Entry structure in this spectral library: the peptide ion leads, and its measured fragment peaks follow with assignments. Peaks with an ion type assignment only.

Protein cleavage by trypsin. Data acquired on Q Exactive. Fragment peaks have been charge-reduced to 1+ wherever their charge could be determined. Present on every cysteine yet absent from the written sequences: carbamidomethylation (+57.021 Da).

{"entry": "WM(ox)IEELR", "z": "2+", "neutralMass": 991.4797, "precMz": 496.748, "mz_array": [84.045, 86.097, 102.055, 159.092, 175.119, 288.203, 546.289, 659.372, 742.408, 806.406], "intensity_array": [94, 999, 110, 426, 247, 160, 149, 376, 216, 82], "annotation": ["Imm-E-H2O", "Imm-L/I", "Imm-E", "Imm-W", "y1", "y2", "y4", "y5", "y6-CH4SO", "y6"]}
Probability: 99%

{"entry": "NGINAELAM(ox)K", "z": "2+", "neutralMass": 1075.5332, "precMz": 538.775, "mz_array": [84.045, 84.081, 86.097, 87.056, 102.055, 129.102, 130.087, 144.077, 147.113, 172.072, 268.128, 285.156, 294.148, 301.187, 365.185, 414.271, 478.269, 607.310, 614.354, 678.350, 728.393, 792.391], "intensity_array": [94, 195, 999, 147, 93, 196, 85, 159, 176, 573, 85, 304, 125, 83, 129, 85, 166, 121, 105, 157, 357, 285], "annotation": ["Imm-E-H2O", "Imm-K-NH3", "Imm-L/I", "a1", "Imm-E", "y1-H2O", "y1-NH3", "a2", "y1", "b2", "b3-NH3", "b3", "y2", "y3-CH4SO", "y3", "y4-CH4SO", "y4", "y5", "y6-CH4SO", "y6", "y7-CH4SO", "y7"]}
Probability: 99%

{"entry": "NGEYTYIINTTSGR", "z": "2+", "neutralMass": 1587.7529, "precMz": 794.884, "mz_array": [136.076, 144.077, 155.045, 172.072, 175.119, 232.140, 237.123, 247.107, 265.118, 283.104, 284.088, 301.114, 319.173, 350.134, 420.220, 464.178, 521.268, 547.215, 548.196, 618.285, 635.311, 710.275, 731.369, 748.394, 861.479, 1024.542, 1125.590, 1288.654, 1417.702], "intensity_array": [321, 80, 68, 542, 87, 43, 47, 82, 129, 60, 165, 765, 86, 61, 104, 62, 124, 89, 79, 71, 589, 61, 56, 955, 915, 999, 998, 865, 50], "annotation": ["Imm-Y", "a2", "b2-NH3", "b2", "y1", "y2", "int(YT-CO)", "int(YT-H2O)", "int(YT)", "b3-H2O", "b3-NH3", "b3", "y3", "int(GEY)", "y4", "b4", "y5", "b5-H2O", "b5-NH3", "y6-NH3", "y6", "b6-H2O", "y7-NH3", "y7", "y8", "y9", "y10", "y11", "y12"]}
Probability: 99%

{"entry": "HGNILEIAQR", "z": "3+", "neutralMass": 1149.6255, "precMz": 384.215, "mz_array": [84.045, 86.097, 102.055, 110.072, 175.119, 195.088, 200.103, 243.134, 286.151, 291.120, 303.178, 309.131, 357.188, 374.214, 394.220, 422.215, 487.299, 535.299, 598.331, 616.341, 664.341], "intensity_array": [71, 999, 105, 190, 171, 94, 40, 32, 59, 98, 91, 269, 39, 338, 217, 664, 323, 85, 112, 440, 110], "annotation": ["Imm-E-H2O", "Imm-L/I", "Imm-E", "Imm-H", "y1", "b2", "int(AQ)", "int(LE)", "y2-NH3", "b3-H2O", "y2", "b3", "y3-NH3", "y3", "a4", "b4", "y4", "b5", "y5-H2O", "y5", "b6"]}
Probability: 99%